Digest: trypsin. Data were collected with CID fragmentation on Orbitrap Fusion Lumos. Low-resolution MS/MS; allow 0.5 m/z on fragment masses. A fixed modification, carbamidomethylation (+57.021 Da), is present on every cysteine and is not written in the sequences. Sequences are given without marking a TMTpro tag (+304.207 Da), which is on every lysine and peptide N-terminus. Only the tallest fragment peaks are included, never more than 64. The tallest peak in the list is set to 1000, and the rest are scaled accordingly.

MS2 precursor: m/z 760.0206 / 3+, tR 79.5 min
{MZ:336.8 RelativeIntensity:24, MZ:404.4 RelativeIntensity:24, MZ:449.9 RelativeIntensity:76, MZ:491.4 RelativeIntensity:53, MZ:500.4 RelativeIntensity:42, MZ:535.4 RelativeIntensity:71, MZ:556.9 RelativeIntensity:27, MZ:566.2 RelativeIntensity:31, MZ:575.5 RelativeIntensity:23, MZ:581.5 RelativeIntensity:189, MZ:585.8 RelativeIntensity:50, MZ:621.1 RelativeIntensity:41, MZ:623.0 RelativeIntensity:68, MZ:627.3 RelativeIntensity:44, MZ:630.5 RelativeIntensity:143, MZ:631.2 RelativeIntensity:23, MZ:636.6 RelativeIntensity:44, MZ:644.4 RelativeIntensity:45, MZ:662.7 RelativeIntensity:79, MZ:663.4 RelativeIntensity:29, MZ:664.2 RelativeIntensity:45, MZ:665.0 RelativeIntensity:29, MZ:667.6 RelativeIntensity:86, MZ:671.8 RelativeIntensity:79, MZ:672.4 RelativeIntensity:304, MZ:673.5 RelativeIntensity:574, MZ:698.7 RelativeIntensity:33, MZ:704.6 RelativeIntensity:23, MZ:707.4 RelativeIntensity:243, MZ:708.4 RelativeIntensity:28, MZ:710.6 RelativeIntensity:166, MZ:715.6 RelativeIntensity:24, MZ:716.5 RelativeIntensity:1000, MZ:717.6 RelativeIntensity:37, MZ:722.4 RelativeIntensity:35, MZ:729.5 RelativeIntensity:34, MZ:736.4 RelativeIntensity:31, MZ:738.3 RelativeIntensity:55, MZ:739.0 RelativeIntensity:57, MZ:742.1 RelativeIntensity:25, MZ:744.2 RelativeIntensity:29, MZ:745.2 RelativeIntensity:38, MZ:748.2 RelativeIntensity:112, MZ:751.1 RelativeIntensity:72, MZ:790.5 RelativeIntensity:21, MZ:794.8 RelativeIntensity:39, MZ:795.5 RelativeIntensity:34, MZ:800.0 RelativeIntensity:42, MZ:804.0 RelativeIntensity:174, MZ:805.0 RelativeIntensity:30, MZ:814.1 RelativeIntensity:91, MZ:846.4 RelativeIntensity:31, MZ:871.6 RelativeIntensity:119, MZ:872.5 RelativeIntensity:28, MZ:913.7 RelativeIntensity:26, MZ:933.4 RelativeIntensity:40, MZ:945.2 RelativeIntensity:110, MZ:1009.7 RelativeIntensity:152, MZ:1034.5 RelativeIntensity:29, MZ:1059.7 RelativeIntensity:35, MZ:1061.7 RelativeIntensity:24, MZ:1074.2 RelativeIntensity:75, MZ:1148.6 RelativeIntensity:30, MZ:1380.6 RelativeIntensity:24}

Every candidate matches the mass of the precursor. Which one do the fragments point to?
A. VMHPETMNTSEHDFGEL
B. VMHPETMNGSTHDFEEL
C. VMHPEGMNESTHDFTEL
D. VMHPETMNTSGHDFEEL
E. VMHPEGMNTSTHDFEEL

D
Ion matches (b and y): 20 for A, 19 for B, 13 for C, 23 for D and 15 for E.

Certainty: 99%
Matched peaks:
b1: 404.4
b2: 535.4
b13(3+): 581.5
b8(2+): 623.0
b14(3+): 630.5
a3: 644.4
b3: 672.4
b9(2+): 673.5
b16-H2O(3+): 710.6
b16(3+): 716.5
y14(2+): 804.0
b12(2+): 814.1
y7: 846.4
b13(2+): 871.6
y8: 933.4
b14(2+): 945.2
b15(2+): 1009.7
y9: 1034.5
b16(2+): 1074.2
y10: 1148.6
y12: 1380.6